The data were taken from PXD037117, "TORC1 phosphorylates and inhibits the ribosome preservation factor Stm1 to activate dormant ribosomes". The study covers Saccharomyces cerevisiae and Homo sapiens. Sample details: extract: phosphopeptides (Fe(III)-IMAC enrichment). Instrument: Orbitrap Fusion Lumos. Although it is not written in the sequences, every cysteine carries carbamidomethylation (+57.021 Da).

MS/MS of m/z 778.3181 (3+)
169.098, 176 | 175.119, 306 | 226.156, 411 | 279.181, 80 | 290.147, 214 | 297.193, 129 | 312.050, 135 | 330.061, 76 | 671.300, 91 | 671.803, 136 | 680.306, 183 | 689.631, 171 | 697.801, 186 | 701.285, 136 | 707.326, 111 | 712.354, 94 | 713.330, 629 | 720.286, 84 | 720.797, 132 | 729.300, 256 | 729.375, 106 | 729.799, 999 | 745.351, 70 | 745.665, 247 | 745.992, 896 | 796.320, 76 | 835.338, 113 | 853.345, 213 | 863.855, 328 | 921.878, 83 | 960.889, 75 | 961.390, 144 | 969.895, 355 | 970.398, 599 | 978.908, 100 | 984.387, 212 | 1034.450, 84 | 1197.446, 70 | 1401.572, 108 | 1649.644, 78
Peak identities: none
First choice: unknown
Observed mass: 2331.932 Da